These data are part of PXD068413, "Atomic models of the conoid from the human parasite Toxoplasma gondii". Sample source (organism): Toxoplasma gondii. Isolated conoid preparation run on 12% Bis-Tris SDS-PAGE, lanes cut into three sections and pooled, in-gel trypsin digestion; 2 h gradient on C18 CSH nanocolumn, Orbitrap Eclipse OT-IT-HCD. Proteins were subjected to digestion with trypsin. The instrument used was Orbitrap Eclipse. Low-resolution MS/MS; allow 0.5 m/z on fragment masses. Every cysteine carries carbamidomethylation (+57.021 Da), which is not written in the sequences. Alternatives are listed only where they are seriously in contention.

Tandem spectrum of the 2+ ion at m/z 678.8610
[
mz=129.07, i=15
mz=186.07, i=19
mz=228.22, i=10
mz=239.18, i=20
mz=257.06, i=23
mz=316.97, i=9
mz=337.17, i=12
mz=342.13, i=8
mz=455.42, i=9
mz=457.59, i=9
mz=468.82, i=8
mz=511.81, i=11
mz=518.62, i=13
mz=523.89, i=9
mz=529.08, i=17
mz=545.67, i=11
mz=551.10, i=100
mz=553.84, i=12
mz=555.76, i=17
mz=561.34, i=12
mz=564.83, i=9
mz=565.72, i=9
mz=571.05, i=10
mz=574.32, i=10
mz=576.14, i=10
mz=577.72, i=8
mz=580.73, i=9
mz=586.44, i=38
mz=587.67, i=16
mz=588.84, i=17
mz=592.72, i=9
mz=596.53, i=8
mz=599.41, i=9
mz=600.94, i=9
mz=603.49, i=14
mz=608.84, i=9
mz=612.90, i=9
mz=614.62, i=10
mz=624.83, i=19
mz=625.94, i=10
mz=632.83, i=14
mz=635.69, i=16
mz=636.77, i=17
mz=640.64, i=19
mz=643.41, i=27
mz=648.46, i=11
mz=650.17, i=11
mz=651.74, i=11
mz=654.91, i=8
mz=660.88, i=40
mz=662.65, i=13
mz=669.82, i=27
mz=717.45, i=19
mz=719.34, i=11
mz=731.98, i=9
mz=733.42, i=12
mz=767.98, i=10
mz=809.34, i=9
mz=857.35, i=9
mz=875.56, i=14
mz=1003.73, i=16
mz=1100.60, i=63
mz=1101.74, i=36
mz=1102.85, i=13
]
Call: GKAPGASAPKEESK
Match probability: 90%
Runners-up: none found
PTMs: none
Formula: C57H97N17O21
Precursor mass error: +2.2 ppm
Cleavages seen: 5 of 13
Species: Toxoplasma gondii
Fragment assignments: {"717.45": "y6", "875.56": "y8", "1003.73": "y10", "1100.60": "y11", "551.10": "y11++", "586.44": "y12++", "186.07": "b2", "257.06": "b3", "239.18": "b3-H2O", "337.17": "b4-NH3", "669.82": "precursor-H2O++", "1101.74": "y11 isotope"}